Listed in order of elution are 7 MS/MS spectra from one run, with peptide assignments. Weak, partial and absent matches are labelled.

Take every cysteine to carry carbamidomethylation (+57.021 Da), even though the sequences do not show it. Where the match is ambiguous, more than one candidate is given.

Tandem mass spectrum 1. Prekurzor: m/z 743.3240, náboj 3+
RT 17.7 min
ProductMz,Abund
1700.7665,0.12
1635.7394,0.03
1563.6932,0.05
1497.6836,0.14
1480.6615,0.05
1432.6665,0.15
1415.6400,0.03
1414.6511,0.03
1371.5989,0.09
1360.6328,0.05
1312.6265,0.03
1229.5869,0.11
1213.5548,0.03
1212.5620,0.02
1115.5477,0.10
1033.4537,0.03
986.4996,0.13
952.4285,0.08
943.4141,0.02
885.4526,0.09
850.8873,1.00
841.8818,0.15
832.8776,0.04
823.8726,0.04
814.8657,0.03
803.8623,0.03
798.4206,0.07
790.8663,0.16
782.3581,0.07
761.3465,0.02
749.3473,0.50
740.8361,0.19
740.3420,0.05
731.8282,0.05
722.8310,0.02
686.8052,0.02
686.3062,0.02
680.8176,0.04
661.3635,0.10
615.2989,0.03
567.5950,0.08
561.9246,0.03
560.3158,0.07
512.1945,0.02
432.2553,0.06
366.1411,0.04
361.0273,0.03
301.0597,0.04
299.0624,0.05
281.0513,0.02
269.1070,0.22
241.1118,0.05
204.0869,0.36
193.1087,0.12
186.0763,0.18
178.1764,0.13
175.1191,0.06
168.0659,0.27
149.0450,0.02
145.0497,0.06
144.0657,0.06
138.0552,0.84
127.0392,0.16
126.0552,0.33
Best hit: HMNETSHTQGSLR with an N-glycan of about 730 Da, composition not settled (0.90)
Assigned peaks:
ion	m/z
HexNAc fragment	138.0552
HexNAc fragment	144.0657
HexNAc-2H2O	168.0659
y1	175.1191
HexNAc-H2O	186.0763
HexNAc	204.0869
a2	241.1118
b2	269.1070
HexHexNAc	366.1411
y4	432.2553
b4	512.1945
y5	560.3158
Y1^3+	567.5950
y11^2+	615.2989
y6	661.3635
y12^2+	680.8176
Y0^2+	749.3473
y7	798.4206
Y1^2+	850.8873
y8	885.4526
Y2^2+	952.4285
y9	986.4996
Y3^2+	1033.4537
y10	1115.5477
y11-NH3	1212.5620
y11-NH3 iso1	1213.5548
y11	1229.5869
y12	1360.6328
Y0	1497.6836
Y1	1700.7665

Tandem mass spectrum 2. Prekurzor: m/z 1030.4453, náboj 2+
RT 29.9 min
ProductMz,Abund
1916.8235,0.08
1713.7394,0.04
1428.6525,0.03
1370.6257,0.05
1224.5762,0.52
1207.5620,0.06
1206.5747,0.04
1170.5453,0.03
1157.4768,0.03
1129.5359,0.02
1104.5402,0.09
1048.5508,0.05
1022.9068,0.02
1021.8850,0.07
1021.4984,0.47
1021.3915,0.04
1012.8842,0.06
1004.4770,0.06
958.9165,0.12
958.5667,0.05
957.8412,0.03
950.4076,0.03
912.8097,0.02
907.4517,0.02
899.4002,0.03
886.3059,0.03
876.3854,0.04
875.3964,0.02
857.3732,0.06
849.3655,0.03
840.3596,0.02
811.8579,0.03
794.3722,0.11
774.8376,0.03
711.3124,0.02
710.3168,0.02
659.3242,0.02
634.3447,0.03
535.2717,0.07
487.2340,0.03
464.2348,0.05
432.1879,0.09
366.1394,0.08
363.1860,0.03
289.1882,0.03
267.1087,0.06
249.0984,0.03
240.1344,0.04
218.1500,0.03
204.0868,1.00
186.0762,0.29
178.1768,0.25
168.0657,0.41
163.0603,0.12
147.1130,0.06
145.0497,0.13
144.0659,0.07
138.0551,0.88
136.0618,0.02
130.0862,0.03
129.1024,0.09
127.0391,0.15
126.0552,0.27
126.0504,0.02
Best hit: N[Glycan:HexNAc2Hex3Fuc1]ICVATSEK (0.90)
Assigned peaks:
ion	m/z
y1-H2O	129.1024
y1-NH3	130.0862
HexNAc fragment	138.0551
HexNAc fragment	144.0659
y1	147.1130
HexNAc-2H2O	168.0657
HexNAc-H2O	186.0762
HexNAc	204.0868
y3	363.1860
HexHexNAc	366.1394
y4	464.2348
b4	487.2340
y5	535.2717
y6	634.3447
b6	659.3242
y7	794.3722
b8-H2O	857.3732
b8	875.3964
Y4^2+	876.3854
y8	907.4517
Y0	1021.4984
Y1	1224.5762
Y1+Fuc	1370.6257

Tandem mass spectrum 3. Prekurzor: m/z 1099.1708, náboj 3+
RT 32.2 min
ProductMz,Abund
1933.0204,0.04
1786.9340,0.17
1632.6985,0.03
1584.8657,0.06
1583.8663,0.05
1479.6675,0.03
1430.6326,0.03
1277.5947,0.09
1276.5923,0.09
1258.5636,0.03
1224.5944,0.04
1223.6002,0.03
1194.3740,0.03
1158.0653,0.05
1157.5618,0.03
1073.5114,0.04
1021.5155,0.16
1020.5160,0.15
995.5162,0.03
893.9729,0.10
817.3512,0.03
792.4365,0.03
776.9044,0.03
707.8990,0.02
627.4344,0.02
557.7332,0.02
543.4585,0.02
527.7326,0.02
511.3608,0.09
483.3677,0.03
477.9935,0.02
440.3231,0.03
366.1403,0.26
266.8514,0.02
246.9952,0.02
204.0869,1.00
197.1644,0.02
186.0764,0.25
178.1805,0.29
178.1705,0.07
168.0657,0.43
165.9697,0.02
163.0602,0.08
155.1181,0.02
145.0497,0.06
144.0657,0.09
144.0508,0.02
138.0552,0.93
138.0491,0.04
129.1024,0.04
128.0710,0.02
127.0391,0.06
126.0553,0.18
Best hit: no reliable match

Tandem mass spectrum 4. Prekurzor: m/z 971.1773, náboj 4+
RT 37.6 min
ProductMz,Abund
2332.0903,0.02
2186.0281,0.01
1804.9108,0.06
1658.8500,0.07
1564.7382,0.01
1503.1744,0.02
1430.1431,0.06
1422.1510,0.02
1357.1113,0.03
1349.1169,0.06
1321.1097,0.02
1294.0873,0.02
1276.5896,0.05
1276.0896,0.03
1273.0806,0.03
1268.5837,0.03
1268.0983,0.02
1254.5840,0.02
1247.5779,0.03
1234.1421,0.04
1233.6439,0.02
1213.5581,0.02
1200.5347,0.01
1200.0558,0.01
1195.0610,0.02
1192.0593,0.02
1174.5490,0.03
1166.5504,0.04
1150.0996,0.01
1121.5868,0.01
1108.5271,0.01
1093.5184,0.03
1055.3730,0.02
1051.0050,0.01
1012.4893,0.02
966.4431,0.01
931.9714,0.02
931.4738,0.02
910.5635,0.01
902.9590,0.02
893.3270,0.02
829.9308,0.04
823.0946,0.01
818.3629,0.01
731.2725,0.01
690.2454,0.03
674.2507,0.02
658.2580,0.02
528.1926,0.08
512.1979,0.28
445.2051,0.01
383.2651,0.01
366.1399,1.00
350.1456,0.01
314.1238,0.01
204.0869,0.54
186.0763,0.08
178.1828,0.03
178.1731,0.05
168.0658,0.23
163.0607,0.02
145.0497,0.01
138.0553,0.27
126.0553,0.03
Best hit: not identified

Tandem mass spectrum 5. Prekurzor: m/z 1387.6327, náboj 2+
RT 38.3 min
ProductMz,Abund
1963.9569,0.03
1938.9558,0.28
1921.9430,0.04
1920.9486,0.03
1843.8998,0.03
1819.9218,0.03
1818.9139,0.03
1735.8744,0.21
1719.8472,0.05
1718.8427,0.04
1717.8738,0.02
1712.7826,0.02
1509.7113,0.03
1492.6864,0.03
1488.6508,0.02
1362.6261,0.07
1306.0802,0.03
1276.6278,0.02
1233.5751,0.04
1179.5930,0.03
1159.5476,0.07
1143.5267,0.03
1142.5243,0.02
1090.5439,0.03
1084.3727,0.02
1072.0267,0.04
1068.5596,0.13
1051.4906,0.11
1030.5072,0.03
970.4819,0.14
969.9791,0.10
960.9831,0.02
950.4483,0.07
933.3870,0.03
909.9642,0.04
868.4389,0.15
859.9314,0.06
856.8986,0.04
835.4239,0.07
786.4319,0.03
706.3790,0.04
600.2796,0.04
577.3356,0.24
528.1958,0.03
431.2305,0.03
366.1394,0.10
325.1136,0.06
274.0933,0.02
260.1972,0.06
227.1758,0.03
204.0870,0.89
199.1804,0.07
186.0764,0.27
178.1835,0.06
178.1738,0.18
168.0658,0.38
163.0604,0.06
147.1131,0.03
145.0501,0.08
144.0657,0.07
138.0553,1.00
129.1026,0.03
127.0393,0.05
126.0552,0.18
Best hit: IISENKTDEEPGYIK, glycosylated (about 1038 Da of glycan, composition uncertain) (0.90)
Assigned peaks:
ion	m/z
y1-H2O	129.1026
HexNAc fragment	138.0553
HexNAc fragment	144.0657
y1	147.1131
HexNAc-2H2O	168.0658
HexNAc-H2O	186.0764
a2	199.1804
HexNAc	204.0870
b2	227.1758
y2	260.1972
HexHexNAc	366.1394
int PGYI	431.2305
Hex2HexNAc	528.1958
y5	577.3356
y6	706.3790
b7	786.4319
y7	835.4239
Y0^2+	868.4389
y8	950.4483
Y1^2+	969.9791
Y1^2+ iso1	970.4819
b9	1030.5072
y9	1051.4906
b10-NH3	1142.5243
b10-NH3 iso1	1143.5267
b10	1159.5476
y10	1179.5930
Y4^2+	1233.5751
y13-NH3	1492.6864
y13	1509.7113
Y0	1735.8744
Y1	1938.9558

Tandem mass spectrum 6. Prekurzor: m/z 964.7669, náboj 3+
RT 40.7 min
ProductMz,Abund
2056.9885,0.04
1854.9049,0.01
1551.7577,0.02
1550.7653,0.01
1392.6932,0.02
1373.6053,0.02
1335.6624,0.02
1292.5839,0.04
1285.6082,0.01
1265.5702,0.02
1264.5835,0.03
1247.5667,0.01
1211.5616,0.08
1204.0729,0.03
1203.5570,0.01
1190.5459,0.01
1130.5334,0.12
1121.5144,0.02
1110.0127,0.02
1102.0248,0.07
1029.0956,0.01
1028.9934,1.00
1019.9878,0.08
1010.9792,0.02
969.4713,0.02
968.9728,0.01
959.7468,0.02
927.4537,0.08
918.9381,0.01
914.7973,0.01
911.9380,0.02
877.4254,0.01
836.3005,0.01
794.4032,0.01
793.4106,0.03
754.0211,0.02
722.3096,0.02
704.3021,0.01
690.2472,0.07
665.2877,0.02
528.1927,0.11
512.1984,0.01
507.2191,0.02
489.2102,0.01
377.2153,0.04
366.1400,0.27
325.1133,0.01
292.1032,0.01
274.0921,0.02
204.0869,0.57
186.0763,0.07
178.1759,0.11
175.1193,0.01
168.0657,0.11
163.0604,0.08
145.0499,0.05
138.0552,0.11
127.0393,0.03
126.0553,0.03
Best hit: AYNSAGTGPSSATVNVTTR, glycosylated (about 1038 Da of glycan, composition uncertain) (0.90)
Assigned peaks:
ion	m/z
HexNAc fragment	138.0552
HexNAc-2H2O	168.0657
y1	175.1193
HexNAc-H2O	186.0763
HexNAc	204.0869
HexHexNAc	366.1400
y3	377.2153
b5-H2O	489.2102
b5	507.2191
HexHexNAcFuc	512.1984
Hex2HexNAc	528.1927
b7	665.2877
b8-H2O	704.3021
b8	722.3096
Y2^3+	754.0211
Y0^2+	927.4537
Y1^2+	1028.9934
Y1+Fuc^2+	1102.0248
Y2^2+	1130.5334
Y2+Fuc^2+	1203.5570
Y3^2+	1211.5616
b14-NH3	1247.5667
b14	1264.5835
Y4^2+	1292.5839
Y5^2+	1373.6053
Y1	2056.9885

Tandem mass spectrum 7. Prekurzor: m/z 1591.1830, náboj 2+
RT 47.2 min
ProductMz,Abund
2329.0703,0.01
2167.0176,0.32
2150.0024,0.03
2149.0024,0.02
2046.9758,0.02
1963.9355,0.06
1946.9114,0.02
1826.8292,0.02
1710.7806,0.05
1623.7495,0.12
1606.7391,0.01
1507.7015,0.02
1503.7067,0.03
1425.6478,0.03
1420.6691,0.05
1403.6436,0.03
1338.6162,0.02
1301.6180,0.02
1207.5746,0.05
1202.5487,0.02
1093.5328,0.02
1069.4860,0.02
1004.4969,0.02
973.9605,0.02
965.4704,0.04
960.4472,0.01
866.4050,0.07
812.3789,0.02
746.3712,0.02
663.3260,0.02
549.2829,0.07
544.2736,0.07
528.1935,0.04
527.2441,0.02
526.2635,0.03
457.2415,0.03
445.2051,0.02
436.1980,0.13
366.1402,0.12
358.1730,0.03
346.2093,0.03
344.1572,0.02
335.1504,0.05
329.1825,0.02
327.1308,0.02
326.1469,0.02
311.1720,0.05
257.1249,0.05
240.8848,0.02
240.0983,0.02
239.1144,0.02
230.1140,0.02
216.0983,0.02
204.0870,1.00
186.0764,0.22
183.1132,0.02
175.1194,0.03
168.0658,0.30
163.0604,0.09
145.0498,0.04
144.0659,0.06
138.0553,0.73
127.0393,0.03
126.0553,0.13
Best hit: VTQQSPTSMNQVN[Glycan:HexNAc2Hex5]LTCR selected as M+1 (0.90)
Assigned peaks:
ion	m/z
HexNAc fragment	138.0553
HexNAc fragment	144.0659
HexNAc-2H2O	168.0658
y1	175.1194
b2-H2O	183.1132
HexNAc-H2O	186.0764
HexNAc	204.0870
int QS	216.0983
int TQ	230.1140
int QQ	257.1249
b3-H2O	311.1720
int QQS-H2O	326.1469
b3	329.1825
y2	335.1504
int QQS	344.1572
int TQQ	358.1730
HexHexNAc	366.1402
y3	436.1980
int TQQS	445.2051
b4	457.2415
b5-H2O	526.2635
b5-NH3	527.2441
Hex2HexNAc	528.1935
b5	544.2736
y4	549.2829
y5	663.3260
b8-NH3	812.3789
b9	960.4472
y8	1004.4969
b11	1202.5487
b12	1301.6180
y12-NH3	1403.6436
y12	1420.6691
y13	1507.7015
Y0	1963.9355
Y1	2167.0176

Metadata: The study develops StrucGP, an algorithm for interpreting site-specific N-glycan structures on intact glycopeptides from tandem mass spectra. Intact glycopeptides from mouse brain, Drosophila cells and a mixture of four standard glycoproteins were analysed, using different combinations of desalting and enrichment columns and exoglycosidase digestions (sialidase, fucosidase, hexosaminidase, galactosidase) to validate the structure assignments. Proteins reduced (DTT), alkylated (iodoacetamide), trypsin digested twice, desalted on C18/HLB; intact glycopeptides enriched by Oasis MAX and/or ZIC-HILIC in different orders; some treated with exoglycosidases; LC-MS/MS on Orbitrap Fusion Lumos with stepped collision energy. Sample conditions: organism: Mus musculus; material: brain; treatment: hexosaminidase. Digested with trypsin. Instrument used: Orbitrap Fusion Lumos. Fragmentation used: HCD.